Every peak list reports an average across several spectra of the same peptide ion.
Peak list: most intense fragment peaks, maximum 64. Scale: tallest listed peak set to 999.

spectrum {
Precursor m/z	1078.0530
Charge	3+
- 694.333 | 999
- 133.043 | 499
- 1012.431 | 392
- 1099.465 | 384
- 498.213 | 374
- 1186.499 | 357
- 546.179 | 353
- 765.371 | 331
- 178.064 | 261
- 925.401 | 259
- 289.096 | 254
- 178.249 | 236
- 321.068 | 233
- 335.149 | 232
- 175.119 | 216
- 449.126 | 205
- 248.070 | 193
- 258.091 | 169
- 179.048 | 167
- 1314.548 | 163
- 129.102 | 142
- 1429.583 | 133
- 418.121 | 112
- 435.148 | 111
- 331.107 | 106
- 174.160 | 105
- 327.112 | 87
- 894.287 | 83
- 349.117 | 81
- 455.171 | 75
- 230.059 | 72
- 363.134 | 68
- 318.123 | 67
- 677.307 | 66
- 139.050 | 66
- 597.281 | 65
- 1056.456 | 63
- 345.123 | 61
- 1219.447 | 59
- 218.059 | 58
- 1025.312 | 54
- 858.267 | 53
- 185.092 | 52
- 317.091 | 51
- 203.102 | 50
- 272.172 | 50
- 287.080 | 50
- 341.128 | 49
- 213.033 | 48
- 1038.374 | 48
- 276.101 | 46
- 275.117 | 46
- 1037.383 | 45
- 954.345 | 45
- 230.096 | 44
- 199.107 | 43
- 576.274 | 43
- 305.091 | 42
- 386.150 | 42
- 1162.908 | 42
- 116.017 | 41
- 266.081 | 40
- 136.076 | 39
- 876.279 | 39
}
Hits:
1. C(cam)STPC(cam)C(cam)QPTC(cam)C(cam)GSSC(cam)DQSSSC(cam)APVYC(cam)R (99%)
Chemical formula: C120H190N40O49S8 | Calculated mass: 3231.1371 Da | Backbone bonds with an ion: 15 of 26
Peak assignments:
| m/z | ion |
|---|---|
| 133.043 | a1 |
| 136.076 | imm(Y) |
| 175.119 | y1 |
| 199.107 | int TP |
| 218.059 | int C(cam)G |
| 230.059 | b2-H2O |
| 230.096 | int PC(cam)-CO |
| 248.070 | b2 |
| 258.091 | int PC(cam) |
| 287.080 | int C(cam)GS-H2O |
| 289.096 | int C(cam)Q |
| 305.091 | int C(cam)GS |
| 318.123 | y2-NH3 |
| 321.068 | int C(cam)C(cam) |
| 331.107 | b3-H2O |
| 335.149 | y2 |
| 349.117 | b3 |
| 386.150 | int C(cam)QP |
| 418.121 | int PC(cam)C(cam) |
| 449.126 | int C(cam)C(cam)Q |
| 498.213 | y3 |
| 546.179 | int PC(cam)C(cam)Q |
| 597.281 | y4 |
| 677.307 | y5-NH3 |
| 694.333 | y5 |
| 765.371 | y6 |
| 876.279 | b7-H2O |
| 894.287 | b7 |
| 925.401 | y7 |
| 1012.431 | y8 |
| 1099.465 | y9 |
| 1186.499 | y10 |
| 1314.548 | y11 |
| 1429.583 | y12 |

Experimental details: The sample originates from Homo sapiens. Acquired with HCD fragmentation.